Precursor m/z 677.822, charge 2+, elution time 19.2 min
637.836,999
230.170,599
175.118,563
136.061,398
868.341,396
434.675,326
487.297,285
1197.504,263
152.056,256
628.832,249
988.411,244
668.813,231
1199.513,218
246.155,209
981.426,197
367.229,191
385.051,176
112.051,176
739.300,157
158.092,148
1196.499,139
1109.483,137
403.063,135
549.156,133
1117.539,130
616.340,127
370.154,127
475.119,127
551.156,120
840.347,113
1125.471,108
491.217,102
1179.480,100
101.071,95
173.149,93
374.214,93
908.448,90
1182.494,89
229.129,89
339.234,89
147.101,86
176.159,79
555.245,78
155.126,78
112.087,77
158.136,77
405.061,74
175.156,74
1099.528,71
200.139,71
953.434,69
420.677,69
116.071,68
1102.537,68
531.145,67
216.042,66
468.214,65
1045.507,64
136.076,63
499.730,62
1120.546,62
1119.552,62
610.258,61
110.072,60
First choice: [+229.1629]-HY[+79.9663]EELQAR, 99%
Modified residues: a TMT 6/10/11-plex tag on the N-terminus and phosphorylation on Y2
Elemental formula: C53[13C]4H89N15[15N]O20P
Theoretical neutral mass: 1353.6281 Da
Precursor neutral mass: 1353.629 Da
Residues the ladder does not order: none
Interpreted peaks: 230.17 [whole tag] | 175.12 [y(1)] | 868.34 [b(4)] | 434.68 [b(4) 2+] | 487.30 [y(4)] | 628.83 [prec-H3PO4 2+] | 988.41 [y(7)] | 668.81 [prec-H2O 2+] | 246.16 [y(2)] | 981.43 [b(5)] | 367.23 [b(1)] | 739.30 [b(3)] | 158.09 [y(1)-NH3] | 1109.48 [b(6)] | 616.34 [y(5)] | 840.35 [a(4)] | 491.22 [b(5) 2+] | 101.07 [immonium Q] | 374.21 [y(3)] | 229.13 [y(2)-NH3] | 339.23 [a(1)] | 555.25 [b(6) 2+] | 112.09 [immonium R-NH3] | 953.43 [a(5)] | 216.04 [immonium Y(ph)] | 136.08 [immonium Y] | 610.26 [b(2)] | 110.07 [immonium H]

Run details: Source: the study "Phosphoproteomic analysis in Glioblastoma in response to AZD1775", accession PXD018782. The sample originates from Homo sapiens. Sample conditions: strain: patient-derived xenograft line GBM12; material: glioblastoma xenograft tumour tissue; health: glioblastoma; method: TMT10plex labelling. Digestion: trypsin. Ions fragmented via HCD.